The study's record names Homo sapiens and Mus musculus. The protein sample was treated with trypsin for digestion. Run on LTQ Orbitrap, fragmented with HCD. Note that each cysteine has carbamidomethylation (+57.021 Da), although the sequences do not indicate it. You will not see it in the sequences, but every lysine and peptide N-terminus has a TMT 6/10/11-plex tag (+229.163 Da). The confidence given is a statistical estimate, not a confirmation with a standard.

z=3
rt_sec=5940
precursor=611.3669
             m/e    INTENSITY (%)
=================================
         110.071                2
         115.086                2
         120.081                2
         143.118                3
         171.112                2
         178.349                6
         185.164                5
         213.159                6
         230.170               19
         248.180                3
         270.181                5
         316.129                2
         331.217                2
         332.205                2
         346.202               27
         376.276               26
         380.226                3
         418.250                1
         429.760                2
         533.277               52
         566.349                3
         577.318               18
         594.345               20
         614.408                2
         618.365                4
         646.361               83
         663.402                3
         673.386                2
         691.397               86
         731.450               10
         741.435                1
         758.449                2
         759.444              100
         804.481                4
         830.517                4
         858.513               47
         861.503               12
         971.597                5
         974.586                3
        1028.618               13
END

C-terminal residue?
K, lysine.

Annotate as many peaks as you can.
376.276  y1 +K
594.345  y2 +W[Dioxidation]
691.397  y3 +P
346.202  y3(2+)
804.481  y4 +L
861.503  y5 +G
974.586  y6 +L
331.217  b1 +T
418.250  b2 +S
533.277  b3 +D
646.361  b4 +L
759.444  b5 +I
858.513  b6 +V
971.597  b7 +L
1028.618  b8 +G
577.318  y2-17
673.386  y3-18
741.435  b5-18
618.365  a4
731.450  a5
830.517  a6
143.118  internal LG-28
171.112  internal LG
185.164  internal IV-28
213.159  internal IV
270.181  internal VLG
316.129  internal PW[Dioxidation]
230.170  intact tag

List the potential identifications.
{"TSDLIVLGLPW[Dioxidation]K": 0.90}

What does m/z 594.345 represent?
The signal at m/z 594.345 is annotated y2: the last 2 residues (WK), charge 1+.